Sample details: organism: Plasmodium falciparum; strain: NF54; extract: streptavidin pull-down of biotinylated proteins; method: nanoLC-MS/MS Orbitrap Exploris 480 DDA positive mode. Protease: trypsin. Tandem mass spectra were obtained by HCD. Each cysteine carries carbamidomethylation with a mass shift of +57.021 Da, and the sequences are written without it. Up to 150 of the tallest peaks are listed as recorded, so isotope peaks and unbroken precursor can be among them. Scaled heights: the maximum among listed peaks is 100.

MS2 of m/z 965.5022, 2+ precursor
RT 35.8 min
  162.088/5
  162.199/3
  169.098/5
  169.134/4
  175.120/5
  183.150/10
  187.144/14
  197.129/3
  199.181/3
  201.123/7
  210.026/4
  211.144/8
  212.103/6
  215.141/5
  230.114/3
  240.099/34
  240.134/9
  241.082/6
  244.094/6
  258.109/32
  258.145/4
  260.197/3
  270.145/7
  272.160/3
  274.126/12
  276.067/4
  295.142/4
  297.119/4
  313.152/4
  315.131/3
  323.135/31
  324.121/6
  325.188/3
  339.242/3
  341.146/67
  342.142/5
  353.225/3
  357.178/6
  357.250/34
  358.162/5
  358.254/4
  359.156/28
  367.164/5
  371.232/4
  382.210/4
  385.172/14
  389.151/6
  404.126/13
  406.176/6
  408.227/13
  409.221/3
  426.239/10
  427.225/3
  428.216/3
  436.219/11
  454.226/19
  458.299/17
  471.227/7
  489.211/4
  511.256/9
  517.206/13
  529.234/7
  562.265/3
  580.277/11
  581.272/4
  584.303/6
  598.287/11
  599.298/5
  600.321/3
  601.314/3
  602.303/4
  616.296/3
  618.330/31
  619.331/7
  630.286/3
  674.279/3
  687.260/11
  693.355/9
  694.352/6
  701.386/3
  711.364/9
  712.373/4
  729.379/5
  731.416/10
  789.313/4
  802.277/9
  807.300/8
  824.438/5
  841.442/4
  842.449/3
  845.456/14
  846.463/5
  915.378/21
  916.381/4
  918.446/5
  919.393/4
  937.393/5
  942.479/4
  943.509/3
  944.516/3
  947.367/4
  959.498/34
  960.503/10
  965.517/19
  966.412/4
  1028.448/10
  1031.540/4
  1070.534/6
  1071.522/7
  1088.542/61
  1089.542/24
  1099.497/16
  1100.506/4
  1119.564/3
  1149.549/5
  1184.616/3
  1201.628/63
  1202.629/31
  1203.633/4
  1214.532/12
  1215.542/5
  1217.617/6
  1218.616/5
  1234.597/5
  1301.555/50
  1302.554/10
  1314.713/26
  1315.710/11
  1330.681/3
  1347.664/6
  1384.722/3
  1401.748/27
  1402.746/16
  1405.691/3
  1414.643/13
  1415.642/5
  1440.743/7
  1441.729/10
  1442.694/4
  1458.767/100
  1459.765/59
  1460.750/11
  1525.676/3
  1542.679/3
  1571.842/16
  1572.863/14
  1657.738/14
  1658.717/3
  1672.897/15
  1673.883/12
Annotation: y2 +IK = 260.197; y3 +P = 357.250; y4 +T = 458.299; y5 +C = 618.330; y6 +I = 731.416; y7 +N = 845.456; y8 +N = 959.498; y9 +E = 1088.542; y10 +I = 1201.628; y10 2+ = 601.314; y11 +L = 1314.713; y12 +S = 1401.748; y13 +G = 1458.767; y14 +I = 1571.842; y15 +T = 1672.897; b2 +EQ = 258.109; b3 +T = 359.156; b6 +IGS = 616.296; b7 +L = 729.379; y3-H2O = 339.242; y5-H2O = 600.321; y8-NH3 = 942.479; y9-H2O = 1070.534; y9-NH3 = 1071.522; y12-NH3 = 1384.722; y13-H2O = 1440.743; y13-NH3 = 1441.729; b2-H2O = 240.099; b2-NH3 = 241.082; b3-H2O = 341.146; b4-H2O = 454.226; b5-H2O = 511.256; b6-H2O = 598.287; b7-H2O = 711.364; a2 = 230.114; a7 = 701.386; int PI-CO = 183.150; int TI-CO = 187.144; int TI-H2O = 197.129; int SL = 201.123; int PI = 211.144; int TI = 215.141; int IGS-H2O = 240.134; int EN = 244.094; int IGS = 258.145; int TIG = 272.160; int IEN = 357.178; int IGSL = 371.232; int NICT = 489.211; y3 isotope = 358.254; y5 isotope = 619.331; b7-H2O isotope = 712.373; y7 isotope = 846.463; y8 isotope = 960.503; y9 isotope = 1089.542; y10 isotope = 1202.629; y10 2nd isotope = 1203.633; y11 isotope = 1315.710; y12 isotope = 1402.746; y13 isotope = 1459.765
Shortlist: {"EQTIGSLIENNICTPIK": 0.99}
Molecular formula: C82H140N22O29S; Calculated mass: 1928.9877 Da; Bond coverage: 14 of 16; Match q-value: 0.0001